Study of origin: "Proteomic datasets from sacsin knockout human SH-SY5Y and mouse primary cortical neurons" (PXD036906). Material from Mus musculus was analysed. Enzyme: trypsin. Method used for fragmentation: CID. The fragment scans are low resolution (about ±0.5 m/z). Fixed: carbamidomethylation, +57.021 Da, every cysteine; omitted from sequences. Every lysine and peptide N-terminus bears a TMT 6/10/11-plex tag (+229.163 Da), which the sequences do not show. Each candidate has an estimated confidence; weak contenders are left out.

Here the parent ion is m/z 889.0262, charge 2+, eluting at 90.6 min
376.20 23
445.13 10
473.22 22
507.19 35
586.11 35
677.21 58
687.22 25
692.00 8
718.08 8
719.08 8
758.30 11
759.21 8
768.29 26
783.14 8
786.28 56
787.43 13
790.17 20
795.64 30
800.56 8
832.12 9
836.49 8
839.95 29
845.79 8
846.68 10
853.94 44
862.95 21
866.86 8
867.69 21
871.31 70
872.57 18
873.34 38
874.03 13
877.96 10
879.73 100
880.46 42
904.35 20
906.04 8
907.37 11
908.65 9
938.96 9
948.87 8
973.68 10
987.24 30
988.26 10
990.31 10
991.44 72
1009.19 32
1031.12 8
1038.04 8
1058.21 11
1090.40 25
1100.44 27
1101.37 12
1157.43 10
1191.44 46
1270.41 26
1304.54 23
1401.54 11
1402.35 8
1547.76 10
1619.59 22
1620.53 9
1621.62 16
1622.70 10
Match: GWLTVSNIGIMK
Est. probability: 0.99
Calculated monoisotopic mass: 1776.0374 Da; Explained intensity: 58%; Bond coverage: 10 of 11; Organism: Mus musculus; Precursor neutral mass: 1776.038 Da
Matched peaks:
| m/z | ion |
|---|---|
| 376.20 | y1 |
| 445.13 | a2 |
| 473.22 | b2 |
| 507.19 | y2 |
| 586.11 | b3 |
| 677.21 | y4 |
| 687.22 | b4 |
| 758.30 | a5 |
| 768.29 | b5-H2O |
| 786.28 | b5 |
| 787.43 | b5 M+1 |
| 790.17 | y5 |
| 873.34 | b6 |
| 879.73 | prec-H2O^2 |
| 904.35 | y6 |
| 987.24 | b7 |
| 988.26 | b7 M+1 |
| 991.44 | y7 |
| 1090.40 | y8 |
| 1100.44 | b8 |
| 1101.37 | b8 M+1 |
| 1157.43 | b9 |
| 1191.44 | y9 |
| 1270.41 | b10 |
| 1304.54 | y10 |
| 1401.54 | b11 |
| 1402.35 | b11 M+1 |